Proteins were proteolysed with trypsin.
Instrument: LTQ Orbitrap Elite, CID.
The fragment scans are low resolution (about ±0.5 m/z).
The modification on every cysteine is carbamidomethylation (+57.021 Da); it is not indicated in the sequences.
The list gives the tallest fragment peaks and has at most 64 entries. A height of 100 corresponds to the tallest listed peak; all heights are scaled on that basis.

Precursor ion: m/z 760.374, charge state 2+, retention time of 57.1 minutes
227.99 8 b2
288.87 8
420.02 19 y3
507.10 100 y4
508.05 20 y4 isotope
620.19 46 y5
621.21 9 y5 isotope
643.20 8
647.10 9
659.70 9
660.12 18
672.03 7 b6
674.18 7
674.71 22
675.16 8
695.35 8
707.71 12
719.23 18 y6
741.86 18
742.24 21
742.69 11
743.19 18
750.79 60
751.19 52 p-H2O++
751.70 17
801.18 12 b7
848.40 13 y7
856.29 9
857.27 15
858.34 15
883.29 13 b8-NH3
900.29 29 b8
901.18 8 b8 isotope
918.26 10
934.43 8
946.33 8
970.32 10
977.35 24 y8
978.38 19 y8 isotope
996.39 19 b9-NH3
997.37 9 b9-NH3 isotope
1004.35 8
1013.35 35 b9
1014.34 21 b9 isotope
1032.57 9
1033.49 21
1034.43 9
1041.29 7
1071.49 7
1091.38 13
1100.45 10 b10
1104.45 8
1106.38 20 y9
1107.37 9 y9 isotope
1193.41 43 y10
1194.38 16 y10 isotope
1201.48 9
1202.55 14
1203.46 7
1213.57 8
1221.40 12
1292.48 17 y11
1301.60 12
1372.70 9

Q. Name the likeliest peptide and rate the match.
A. LNVSEEEVISMNR 99%